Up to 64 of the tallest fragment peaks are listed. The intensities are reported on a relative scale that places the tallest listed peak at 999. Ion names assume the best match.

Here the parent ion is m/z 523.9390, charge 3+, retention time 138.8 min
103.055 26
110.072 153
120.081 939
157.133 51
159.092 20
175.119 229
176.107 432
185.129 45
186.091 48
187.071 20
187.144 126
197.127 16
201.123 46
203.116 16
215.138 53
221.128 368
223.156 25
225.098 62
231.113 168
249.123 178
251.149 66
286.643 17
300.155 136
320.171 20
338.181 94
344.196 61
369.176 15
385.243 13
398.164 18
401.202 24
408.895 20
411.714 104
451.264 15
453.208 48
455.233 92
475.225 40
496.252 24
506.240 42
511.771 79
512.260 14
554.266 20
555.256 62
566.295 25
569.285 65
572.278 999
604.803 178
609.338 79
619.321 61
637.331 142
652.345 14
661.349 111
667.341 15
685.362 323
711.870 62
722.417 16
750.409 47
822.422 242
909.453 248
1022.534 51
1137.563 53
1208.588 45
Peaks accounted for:
mz,ion
175.119,y1 +R
475.225,y4 +NAD
572.278,y5 +P
286.643,y5^2
685.362,y6 +L
822.422,y7 +H
411.714,y7^2
909.453,y8 +S
455.233,y8^2
1022.534,y9 +L
511.771,y9^2
1137.563,y10 +D
569.285,y10^2
604.803,y11^2 +A
711.870,y13^2 +TI
249.123,b2 +FT
661.349,b6
554.266,y5-H2O
555.256,y5-NH3
652.345,y12-H2O^2
231.113,b2-H2O
344.196,b3-H2O
221.128,a2
157.133,internal IA-CO
185.129,internal IA
187.071,internal AD
187.144,internal TI-CO
197.127,internal TI-H2O
201.123,internal LS
215.138,internal TI
223.156,internal HL-CO
225.098,internal SH
251.149,internal HL
300.155,internal IAD
320.171,internal LSH-H2O
338.181,internal LSH
398.164,internal PNAD
401.202,internal TIAD
451.264,internal LSHL
453.208,internal DLSH
110.072,Imm-H
120.081,Imm-F
Rank 1: FTIADLSHLPNADR, 70%; alternatively FTLADLSHLPNADR, 25%
I/L variants: identical fragment masses.

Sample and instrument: Enzyme used for proteolysis: trypsin. The experiment used Q Exactive as its mass spectrometer.